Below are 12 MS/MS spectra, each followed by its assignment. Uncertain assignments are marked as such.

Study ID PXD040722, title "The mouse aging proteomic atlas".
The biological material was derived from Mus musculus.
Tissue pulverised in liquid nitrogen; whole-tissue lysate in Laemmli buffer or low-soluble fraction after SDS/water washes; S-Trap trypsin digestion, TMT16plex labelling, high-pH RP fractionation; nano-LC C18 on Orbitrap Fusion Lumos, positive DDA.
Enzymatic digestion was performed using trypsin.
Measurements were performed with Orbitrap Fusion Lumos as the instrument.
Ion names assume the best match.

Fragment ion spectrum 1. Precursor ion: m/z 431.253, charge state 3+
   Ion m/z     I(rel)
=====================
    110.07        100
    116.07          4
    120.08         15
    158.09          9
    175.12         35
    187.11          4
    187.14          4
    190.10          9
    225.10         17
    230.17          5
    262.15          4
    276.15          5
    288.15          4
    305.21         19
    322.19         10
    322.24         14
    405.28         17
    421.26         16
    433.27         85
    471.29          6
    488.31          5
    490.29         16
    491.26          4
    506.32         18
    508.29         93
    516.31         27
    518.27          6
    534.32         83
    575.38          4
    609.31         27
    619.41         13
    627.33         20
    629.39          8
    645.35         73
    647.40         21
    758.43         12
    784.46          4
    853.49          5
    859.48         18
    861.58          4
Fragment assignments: 175.12 -> y1 +R; 322.19 -> y2 +F; 421.26 -> y3 +V; 508.29 -> y4 +S; 645.35 -> y5 +H; 758.43 -> y6 +I; 859.48 -> y7 +T; 433.27 -> b1 +[+304.2071]-Q; 534.32 -> b2 +T; 647.40 -> b3 +I; 784.46 -> b4 +H; 158.09 -> y1-NH3; 491.26 -> y4-NH3; 627.33 -> y5-H2O; 516.31 -> b2-H2O; 629.39 -> b3-H2O; 853.49 -> b5-H2O; 405.28 -> a1; 506.32 -> a2; 619.41 -> a3; 187.11 -> int. SV; 225.10 -> int. HS; 110.07 -> imm. H; 120.08 -> imm. F; 305.21 -> cleaved tag
Possible sequences:
1) [+304.2071]-QTIHSVFR - 99%
PTMs: a TMTpro tag on the N-terminus
Intensity explained: 86%

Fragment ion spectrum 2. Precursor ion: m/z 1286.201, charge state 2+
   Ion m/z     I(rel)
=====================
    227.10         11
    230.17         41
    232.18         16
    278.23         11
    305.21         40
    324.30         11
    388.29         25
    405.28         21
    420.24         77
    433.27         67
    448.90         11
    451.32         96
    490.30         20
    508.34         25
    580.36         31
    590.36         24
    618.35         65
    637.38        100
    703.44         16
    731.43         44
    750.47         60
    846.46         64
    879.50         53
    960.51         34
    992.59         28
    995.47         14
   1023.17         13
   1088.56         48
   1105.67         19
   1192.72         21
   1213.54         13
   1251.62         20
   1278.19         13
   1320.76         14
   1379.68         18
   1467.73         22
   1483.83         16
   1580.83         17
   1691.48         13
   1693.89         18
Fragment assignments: 451.32 -> y1 +K[+304.2071]; 580.36 -> y2 +E; 637.38 -> y3 +G; 750.47 -> y4 +L; 879.50 -> y5 +E; 992.59 -> y6 +L; 1105.67 -> y7 +L; 1192.72 -> y8 +S; 1320.76 -> y9 +Q; 1483.83 -> y10 +Y; 433.27 -> b1 +[+304.2071]-Q; 490.30 -> b2 +G; 618.35 -> b3 +Q; 731.43 -> b4 +I; 846.46 -> b5 +D; 960.51 -> b6 +N; 1088.56 -> b7 +Q; 1251.62 -> b8 +Y; 1379.68 -> b9 +Q; 405.28 -> a1; 590.36 -> a3; 703.44 -> a4; 305.21 -> cleaved tag
Possible sequences:
1) [+304.2071]-QGQIDNQYQSLLELGEK[+304.2071] - 99%
PTMs: a TMTpro tag on the N-terminus and a TMTpro tag on K17
Intensity explained: 72%

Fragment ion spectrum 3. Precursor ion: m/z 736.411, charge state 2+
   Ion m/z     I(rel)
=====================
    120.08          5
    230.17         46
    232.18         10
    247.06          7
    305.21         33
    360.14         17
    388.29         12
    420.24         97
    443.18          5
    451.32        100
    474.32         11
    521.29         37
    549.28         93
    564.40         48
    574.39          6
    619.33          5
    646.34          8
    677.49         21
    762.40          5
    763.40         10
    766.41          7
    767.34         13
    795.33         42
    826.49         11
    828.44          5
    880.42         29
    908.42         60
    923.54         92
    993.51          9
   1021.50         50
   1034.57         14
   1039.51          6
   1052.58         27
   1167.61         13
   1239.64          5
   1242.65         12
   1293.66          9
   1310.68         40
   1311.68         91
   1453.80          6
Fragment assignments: 451.32 -> y1 +K[+304.2071]; 564.40 -> y2 +L; 677.49 -> y3 +L; 826.49 -> y4 +C[+45.9877]; 923.54 -> y5 +P; 1052.58 -> y6 +E; 420.24 -> b1 +[+304.2071]-D; 549.28 -> b2 +E; 646.34 -> b3 +P; 795.33 -> b4 +C[+45.9877]; 908.42 -> b5 +L; 1021.50 -> b6 +L; 1034.57 -> y6-H2O; 521.29 -> a2; 767.34 -> a4; 880.42 -> a5; 993.51 -> a6; 247.06 -> int. PC[+45.9877]; 360.14 -> int. PC[+45.9877]L; 305.21 -> cleaved tag
Possible sequences:
1) [+304.2071]-DEPC[+45.9877]LLK[+304.2071] - 90%

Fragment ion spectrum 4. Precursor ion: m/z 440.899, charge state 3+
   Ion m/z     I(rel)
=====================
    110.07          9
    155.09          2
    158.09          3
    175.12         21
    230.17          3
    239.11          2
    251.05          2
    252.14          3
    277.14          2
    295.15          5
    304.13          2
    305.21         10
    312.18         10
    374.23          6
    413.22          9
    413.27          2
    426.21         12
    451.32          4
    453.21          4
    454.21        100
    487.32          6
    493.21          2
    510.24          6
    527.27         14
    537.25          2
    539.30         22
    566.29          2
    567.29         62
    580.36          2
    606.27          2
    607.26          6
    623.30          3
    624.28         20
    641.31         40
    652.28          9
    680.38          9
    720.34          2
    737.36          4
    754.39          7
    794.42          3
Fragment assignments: 175.12 -> y1 +R; 312.18 -> y2 +H; 413.22 -> y3 +T; 527.27 -> y4 +N; 641.31 -> y5 +N; 754.39 -> y6 +I; 454.21 -> b1 +[+304.2071]-C[+45.9877]; 567.29 -> b2 +I; 680.38 -> b3 +I; 794.42 -> b4 +N; 158.09 -> y1-NH3; 295.15 -> y2-NH3; 510.24 -> y4-NH3; 623.30 -> y5-H2O; 624.28 -> y5-NH3; 737.36 -> y6-NH3; 426.21 -> a1; 539.30 -> a2; 239.11 -> int. TH; 110.07 -> imm. H; 305.21 -> cleaved tag
Possible sequences:
1) [+304.2071]-C[+45.9877]IINNTHR - 90%

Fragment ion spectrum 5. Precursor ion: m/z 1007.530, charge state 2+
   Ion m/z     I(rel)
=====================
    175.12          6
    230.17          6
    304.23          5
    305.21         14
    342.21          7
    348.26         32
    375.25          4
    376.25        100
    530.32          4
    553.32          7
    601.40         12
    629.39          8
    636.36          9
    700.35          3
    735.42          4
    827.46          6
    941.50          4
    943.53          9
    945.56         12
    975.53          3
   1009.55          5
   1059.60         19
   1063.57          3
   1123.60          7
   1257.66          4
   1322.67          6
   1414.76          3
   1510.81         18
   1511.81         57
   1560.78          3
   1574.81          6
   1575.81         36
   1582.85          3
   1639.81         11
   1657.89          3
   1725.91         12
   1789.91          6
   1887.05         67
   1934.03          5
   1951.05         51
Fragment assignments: 175.12 -> y1 +R; 553.32 -> y4 +HQL; 700.35 -> y5 +M[+15.9949]; 1009.55 -> y8 +PLV; 1123.60 -> y9 +N; 376.25 -> b1 +[+304.2071]-A; 530.32 -> b3 +PG; 629.39 -> b4 +V; 636.36 -> y5-CH4SO; 735.42 -> y6-CH4SO; 945.56 -> y8-CH4SO; 1059.60 -> y9-CH4SO; 1574.81 -> y14-CH4SO; 827.46 -> b6-CH4SO; 941.50 -> b7-CH4SO; 348.26 -> a1; 601.40 -> a4; 975.53 -> precursor-CH4SO++; 305.21 -> cleaved tag
Possible sequences:
1) [+304.2071]-APGVM[+15.9949]DNPLVM[+15.9949]HQLR - 99%
PTMs: a TMTpro tag on the N-terminus, oxidation on M5 and oxidation on M11
Intensity explained: 45%

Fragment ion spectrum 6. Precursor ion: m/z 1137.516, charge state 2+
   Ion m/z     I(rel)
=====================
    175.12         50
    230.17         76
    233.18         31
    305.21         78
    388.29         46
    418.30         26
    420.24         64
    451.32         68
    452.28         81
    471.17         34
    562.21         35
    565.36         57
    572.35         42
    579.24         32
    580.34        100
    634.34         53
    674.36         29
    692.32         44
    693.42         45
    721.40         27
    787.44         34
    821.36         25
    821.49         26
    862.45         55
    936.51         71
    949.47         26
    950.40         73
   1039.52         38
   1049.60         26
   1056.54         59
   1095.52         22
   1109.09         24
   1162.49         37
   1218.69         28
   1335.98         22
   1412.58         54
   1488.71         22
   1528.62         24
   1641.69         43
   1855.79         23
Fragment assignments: 175.12 -> y1 +R; 579.24 -> y5; 692.32 -> y6 +L; 821.36 -> y7 +E; 950.40 -> y8 +E; 1162.49 -> y10 +PD; 1412.58 -> y12 +SY; 420.24 -> b1 +[+304.2071]-D; 634.34 -> b3 +VD; 862.45 -> b5 +ID; 949.47 -> b6 +S; 562.21 -> y5-NH3; 471.17 -> int. PDEE; 305.21 -> cleaved tag
Possible sequences:
1) [+304.2071]-DVDIDSYPDEELPC[+45.9877]SAR - 90%

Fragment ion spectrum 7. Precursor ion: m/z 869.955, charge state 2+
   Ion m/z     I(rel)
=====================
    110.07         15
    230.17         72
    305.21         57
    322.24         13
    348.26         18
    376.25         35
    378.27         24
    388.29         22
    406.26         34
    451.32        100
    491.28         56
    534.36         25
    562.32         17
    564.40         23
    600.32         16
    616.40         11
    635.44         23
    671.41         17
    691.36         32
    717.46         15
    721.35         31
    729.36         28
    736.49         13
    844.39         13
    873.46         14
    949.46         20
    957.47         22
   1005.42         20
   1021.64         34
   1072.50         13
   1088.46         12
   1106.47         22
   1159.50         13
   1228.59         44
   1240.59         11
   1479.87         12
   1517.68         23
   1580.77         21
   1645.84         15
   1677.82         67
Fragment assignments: 451.32 -> y1 +K[+304.2071]; 564.40 -> y2 +L; 635.44 -> y3 +A; 736.49 -> y4 +T; 376.25 -> b1 +[+304.2071]-A; 491.28 -> b2 +D; 562.32 -> b3 +A; 691.36 -> b4 +E; 348.26 -> a1; 305.21 -> cleaved tag
Possible sequences:
1) [+304.2071]-ADAEC[+45.9877]YTALK[+304.2071] - 90%

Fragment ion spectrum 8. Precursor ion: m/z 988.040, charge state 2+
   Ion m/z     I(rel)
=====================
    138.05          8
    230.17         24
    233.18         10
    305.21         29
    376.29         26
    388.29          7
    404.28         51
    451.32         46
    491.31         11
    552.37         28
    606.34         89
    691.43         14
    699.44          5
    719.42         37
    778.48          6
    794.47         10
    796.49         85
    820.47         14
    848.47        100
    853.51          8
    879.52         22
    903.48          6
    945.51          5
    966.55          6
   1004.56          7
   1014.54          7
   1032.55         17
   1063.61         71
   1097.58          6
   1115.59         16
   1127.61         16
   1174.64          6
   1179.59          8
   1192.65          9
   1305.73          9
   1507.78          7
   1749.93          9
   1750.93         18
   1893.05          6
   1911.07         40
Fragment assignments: 451.32 -> y1 +K[+304.2071]; 552.37 -> y2 +T; 699.44 -> y3 +F; 796.49 -> y4 +P; 1127.61 -> y7 +PSM[+15.9949]; 404.28 -> b1 +[+304.2071]-V; 491.31 -> b2 +S; 606.34 -> b3 +D; 719.42 -> b4 +I; 848.47 -> b5 +E; 945.51 -> b6 +P; 1032.55 -> b7 +S; 1179.59 -> b8 +M[+15.9949]; 778.48 -> y4-H2O; 879.52 -> y5-CH4SO; 966.55 -> y6-CH4SO; 1063.61 -> y7-CH4SO; 1192.65 -> y8-CH4SO; 1305.73 -> y9-CH4SO; 1507.78 -> y11-CH4SO; 1014.54 -> b7-H2O; 1115.59 -> b8-CH4SO; 376.29 -> a1; 691.43 -> a4; 820.47 -> a5; 1004.56 -> a7; 305.21 -> cleaved tag
Possible sequences:
1) [+304.2071]-VSDIEPSM[+15.9949]PFTK[+304.2071] - 99%
PTMs: a TMTpro tag on the N-terminus, oxidation on M8 and a TMTpro tag on K12
Intensity explained: 82%

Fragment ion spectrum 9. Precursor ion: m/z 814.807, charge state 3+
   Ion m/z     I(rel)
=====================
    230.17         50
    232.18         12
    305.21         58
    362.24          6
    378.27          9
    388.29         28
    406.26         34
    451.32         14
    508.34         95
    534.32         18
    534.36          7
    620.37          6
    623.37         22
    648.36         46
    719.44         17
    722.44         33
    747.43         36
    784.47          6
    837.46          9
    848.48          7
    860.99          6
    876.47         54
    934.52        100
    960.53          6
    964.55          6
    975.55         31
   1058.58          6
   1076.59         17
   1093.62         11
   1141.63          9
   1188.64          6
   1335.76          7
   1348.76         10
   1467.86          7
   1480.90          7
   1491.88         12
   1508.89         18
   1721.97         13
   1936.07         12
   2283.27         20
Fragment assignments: 451.32 -> y1 +K[+304.2071]; 508.34 -> y2 +G; 623.37 -> y3 +D; 722.44 -> y4 +V; 837.46 -> y5 +D; 934.52 -> y6 +P; 1467.86 -> y8 +TK[+304.2071]; 406.26 -> b1 +[+304.2071]-T; 534.32 -> b2 +Q; 648.36 -> b3 +N; 747.43 -> b4 +V; 876.47 -> b5 +E; 975.55 -> b6 +V; 1076.59 -> b7 +T; 1508.89 -> b8 +K[+304.2071]; 860.99 -> b10++ +PD; 1058.58 -> b7-H2O; 1491.88 -> b8-NH3; 378.27 -> a1; 620.37 -> a3; 719.44 -> a4; 848.48 -> a5; 1480.90 -> a8; 534.36 -> int. TK[+304.2071]; 305.21 -> cleaved tag
Possible sequences:
1) [+304.2071]-TQNVEVTK[+304.2071]PDVDGK[+304.2071] - 99%
PTMs: a TMTpro tag on the N-terminus, a TMTpro tag on K8 and a TMTpro tag on K14
Intensity explained: 77%

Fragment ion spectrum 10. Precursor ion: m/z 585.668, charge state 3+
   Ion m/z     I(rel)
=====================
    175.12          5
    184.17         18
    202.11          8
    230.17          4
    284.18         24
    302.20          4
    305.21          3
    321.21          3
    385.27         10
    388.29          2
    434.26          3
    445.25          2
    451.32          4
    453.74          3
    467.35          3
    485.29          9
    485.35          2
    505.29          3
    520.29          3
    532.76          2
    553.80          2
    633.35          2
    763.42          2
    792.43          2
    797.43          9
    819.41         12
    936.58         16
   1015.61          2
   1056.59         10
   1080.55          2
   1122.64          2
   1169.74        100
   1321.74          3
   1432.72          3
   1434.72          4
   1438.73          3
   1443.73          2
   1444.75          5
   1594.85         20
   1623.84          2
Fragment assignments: 175.12 -> y1 +R; 936.58 -> y5; 1122.64 -> y7 +AD; 1321.74 -> y9 +AQ; 434.26 -> b1 +[+304.2071]-E; 505.29 -> b2 +A; 633.35 -> b3 +Q; 819.41 -> b5 +AD; 305.21 -> cleaved tag
Possible sequences:
1) [+304.2071]-EAQADVETK[+304.2071]R - 90%
PTMs: a TMTpro tag on the N-terminus and a TMTpro tag on K9
Intensity explained: 15%

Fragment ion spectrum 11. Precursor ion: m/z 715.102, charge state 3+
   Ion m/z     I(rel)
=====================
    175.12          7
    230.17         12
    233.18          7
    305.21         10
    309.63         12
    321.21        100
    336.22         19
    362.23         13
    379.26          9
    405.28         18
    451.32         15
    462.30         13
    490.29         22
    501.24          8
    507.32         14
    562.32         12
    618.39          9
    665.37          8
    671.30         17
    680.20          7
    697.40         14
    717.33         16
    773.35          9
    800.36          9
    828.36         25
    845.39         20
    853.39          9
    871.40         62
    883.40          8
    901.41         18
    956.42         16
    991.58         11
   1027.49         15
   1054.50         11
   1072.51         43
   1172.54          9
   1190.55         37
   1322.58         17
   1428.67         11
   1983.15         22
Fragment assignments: 451.32 -> y1 +K[+304.2071]; 305.21 -> cleaved tag
Possible sequences:
1) [+304.2071]-AALSENEQLK[+304.2071]K[+304.2071] - 60%

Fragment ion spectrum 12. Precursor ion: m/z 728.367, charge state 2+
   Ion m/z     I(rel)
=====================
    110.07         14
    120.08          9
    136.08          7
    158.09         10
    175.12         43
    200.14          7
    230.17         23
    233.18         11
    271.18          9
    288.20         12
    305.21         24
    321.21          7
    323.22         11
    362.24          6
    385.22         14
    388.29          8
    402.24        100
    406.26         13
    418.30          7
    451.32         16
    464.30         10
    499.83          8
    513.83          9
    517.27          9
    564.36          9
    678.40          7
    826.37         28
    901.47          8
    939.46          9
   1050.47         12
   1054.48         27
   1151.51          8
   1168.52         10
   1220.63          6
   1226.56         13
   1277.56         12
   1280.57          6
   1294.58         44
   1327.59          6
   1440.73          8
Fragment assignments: 175.12 -> y1 +R; 288.20 -> y2 +L; 402.24 -> y3 +N; 517.27 -> y4 +D; 901.47 -> y8; 1050.47 -> y9 +C[+45.9877]; 406.26 -> b1 +[+304.2071]-T; 826.37 -> b5; 939.46 -> b6 +L; 1054.48 -> b7 +D; 1168.52 -> b8 +N; 158.09 -> y1-NH3; 271.18 -> y2-NH3; 385.22 -> y3-NH3; 305.21 -> cleaved tag
Possible sequences:
1) [+304.2071]-TC[+45.9877]GDVLDNLR - 90%